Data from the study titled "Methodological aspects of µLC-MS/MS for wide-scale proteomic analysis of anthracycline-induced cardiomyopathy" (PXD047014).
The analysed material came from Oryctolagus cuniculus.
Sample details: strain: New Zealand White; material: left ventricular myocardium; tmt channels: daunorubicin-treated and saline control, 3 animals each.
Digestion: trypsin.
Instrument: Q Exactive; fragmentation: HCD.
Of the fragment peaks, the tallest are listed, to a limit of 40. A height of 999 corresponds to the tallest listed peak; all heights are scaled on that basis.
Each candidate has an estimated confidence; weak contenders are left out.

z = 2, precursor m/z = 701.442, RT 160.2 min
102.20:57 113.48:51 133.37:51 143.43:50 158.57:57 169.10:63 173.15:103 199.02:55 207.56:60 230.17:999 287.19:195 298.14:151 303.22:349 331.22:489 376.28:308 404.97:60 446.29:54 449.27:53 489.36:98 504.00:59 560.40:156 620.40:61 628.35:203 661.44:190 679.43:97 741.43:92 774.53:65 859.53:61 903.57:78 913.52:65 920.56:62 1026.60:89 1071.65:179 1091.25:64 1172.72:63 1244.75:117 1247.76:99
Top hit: [TMT6plex]-TPAELTAIK[TMT6plex] [99%]
Modifications: a TMT 6/10/11-plex tag on the N-terminus and a TMT 6/10/11-plex tag on K9
Chemical formula: C58[13C]8H114N12[15N]2O18
Cleavages seen: 7 of 8
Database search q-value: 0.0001
From protein: Annexin (ANXA5, G1TED6)
Protein positions: 118-126
Precursor neutral mass: 1400.869 Da
Fragment ions:
230.17,cleaved tag
331.22,b1
303.22,a1
376.28,y1
628.35,b4
661.44,y4
1071.65,y8
560.40,y3
298.14,int PAE
489.36,y2
741.43,b5
1026.60,b8
903.57,y6
913.52,b7
774.53,y5
169.10,int PA